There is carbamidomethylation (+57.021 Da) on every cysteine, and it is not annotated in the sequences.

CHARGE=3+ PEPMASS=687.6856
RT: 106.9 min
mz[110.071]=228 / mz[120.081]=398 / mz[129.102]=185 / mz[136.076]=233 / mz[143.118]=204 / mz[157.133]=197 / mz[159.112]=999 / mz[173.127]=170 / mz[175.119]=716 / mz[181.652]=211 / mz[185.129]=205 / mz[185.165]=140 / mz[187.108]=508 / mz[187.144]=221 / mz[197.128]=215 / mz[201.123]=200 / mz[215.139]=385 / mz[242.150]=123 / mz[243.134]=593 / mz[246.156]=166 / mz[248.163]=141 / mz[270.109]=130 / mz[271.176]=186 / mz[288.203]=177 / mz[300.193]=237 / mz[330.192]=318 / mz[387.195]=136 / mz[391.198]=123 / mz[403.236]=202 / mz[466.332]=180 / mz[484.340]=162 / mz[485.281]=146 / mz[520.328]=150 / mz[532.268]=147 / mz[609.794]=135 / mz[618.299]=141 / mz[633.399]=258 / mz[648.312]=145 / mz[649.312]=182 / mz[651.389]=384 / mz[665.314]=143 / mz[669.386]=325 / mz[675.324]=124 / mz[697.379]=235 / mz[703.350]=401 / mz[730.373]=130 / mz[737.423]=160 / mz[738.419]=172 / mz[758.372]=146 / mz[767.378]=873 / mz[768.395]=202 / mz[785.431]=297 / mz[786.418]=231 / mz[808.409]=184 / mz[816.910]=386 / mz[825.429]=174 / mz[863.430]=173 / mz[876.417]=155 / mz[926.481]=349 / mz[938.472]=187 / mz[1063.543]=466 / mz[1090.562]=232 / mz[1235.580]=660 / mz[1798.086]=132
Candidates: {"SVLEVGAGIGDHTQFFLDR": 0.99}
Monoisotopic mass: 2060.0327 Da
Mass error: +1.1 ppm
Intensity explained: 52%
Bond coverage: 12 of 18
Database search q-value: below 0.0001
Taxon: Mycobacterium tuberculosis
Observed mass: 2060.035 Da
Fragment ions: 175.119 y1 | 403.236 y3 | 697.379 y5 | 825.429 y6 | 926.481 y7 | 1063.543 y8 | 532.268 y8++ | 1235.580 y10 | 618.299 y10++ | 703.350 y12++ | 767.378 y14++ | 816.910 y15++ | 187.108 b2 | 300.193 b3 | 808.409 y6-NH3 | 758.372 y14-H2O++ | 159.112 a2 | 215.139 internal LE-CO | 242.150 internal AGI | 243.134 internal LE | 110.071 immonium H | 120.081 immonium F

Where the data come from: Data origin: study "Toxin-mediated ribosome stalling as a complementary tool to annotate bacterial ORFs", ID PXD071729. The sample material stems from Mycobacterium tuberculosis H37Rv. Enzymatic digestion was performed using trypsin. Which instrument? Orbitrap Eclipse.